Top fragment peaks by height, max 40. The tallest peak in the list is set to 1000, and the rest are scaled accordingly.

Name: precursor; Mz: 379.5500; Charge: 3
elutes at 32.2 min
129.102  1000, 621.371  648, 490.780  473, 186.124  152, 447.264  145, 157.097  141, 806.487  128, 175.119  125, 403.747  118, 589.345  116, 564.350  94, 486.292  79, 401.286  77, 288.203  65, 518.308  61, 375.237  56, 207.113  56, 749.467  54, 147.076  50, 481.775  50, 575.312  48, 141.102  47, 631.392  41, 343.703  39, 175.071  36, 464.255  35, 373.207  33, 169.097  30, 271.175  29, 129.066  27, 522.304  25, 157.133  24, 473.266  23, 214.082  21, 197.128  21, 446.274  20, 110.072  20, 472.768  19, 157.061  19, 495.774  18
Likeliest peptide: GVSSGKGYILR
Conf.: fairly confident
Runners-up: n/a
Mods: none | Theoretical neutral mass: 1135.6350 Da | Precursor mass error: -6.0 ppm | Explained intensity: 80% | Protein's organism: Homo sapiens
Peak annotations: 129.102 a2, 147.076 int(SS-CO), 157.061 int(SS-H2O), 157.097 b2, 175.071 int(SS), 175.119 y1, 186.124 int(GK), 271.175 y2-NH3, 288.203 y2, 375.237 y6++, 401.286 y3, 403.747 y7++, 447.264 y8++, 472.768 b10-H2O++, 490.780 y9++, 564.350 y4, 621.371 y5, 749.467 y6, 806.487 y7

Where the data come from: The sample originates from Homo sapiens. The digestion used trypsin. Fragmentation technique: HCD.